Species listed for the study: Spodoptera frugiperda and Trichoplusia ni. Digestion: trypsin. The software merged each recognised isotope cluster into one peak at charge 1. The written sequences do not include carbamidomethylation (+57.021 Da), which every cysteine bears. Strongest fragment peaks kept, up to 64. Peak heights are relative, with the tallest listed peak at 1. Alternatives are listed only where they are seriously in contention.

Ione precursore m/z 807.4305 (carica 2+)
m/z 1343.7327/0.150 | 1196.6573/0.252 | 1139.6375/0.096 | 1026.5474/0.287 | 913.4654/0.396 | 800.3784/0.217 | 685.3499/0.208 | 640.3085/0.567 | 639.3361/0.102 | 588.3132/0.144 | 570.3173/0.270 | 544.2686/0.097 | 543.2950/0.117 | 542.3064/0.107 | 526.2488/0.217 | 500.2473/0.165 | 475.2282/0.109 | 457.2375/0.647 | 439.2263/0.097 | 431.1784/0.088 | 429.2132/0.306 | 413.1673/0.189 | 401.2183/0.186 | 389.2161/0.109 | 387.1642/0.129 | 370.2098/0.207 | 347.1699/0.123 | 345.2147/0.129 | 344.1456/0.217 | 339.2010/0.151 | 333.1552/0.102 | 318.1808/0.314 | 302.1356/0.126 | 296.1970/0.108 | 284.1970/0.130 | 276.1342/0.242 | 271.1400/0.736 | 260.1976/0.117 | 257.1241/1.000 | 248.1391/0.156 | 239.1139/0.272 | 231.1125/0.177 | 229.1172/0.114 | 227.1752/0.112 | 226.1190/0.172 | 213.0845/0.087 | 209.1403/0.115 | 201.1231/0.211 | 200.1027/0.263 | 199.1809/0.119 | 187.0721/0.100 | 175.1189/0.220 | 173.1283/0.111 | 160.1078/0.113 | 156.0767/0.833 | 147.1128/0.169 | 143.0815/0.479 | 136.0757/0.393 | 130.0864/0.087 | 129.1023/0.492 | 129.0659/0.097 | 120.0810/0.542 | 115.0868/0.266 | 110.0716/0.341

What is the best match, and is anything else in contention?
AAQFGLILDDISITH (confidence 99%)

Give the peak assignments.
156.0767 [y1], 257.1241 [y2], 370.2098 [y3], 457.2375 [y4], 570.3173 [y5], 685.3499 [y6], 800.3784 [y7], 913.4654 [y8], 1026.5474 [y9], 1139.6375 [y10], 1196.6573 [y11], 1343.7327 [y12], 143.0815 [b2], 271.1400 [b3], 475.2282 [b5], 588.3132 [b6], 239.1139 [y2-H2O], 439.2263 [y4-H2O], 115.0868 [a2], 173.1283 [IS-CO internal], 199.1809 [LI-CO internal], 200.1027 [AQ internal], 201.1231 [IS internal], 227.1752 [LI internal], 229.1172 [LD internal], 248.1391 [QF-CO internal], 276.1342 [QF internal], 284.1970 [GLI internal], 318.1808 [FGL internal], 333.1552 [QFG internal], 344.1456 [LDD internal], 347.1699 [AQF internal], 431.1784 [DDIS internal], 110.0716 [imm. H], 120.0810 [imm. F]

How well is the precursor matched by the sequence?
Error in ppm: +0.2 (calculated m/z 807.4303).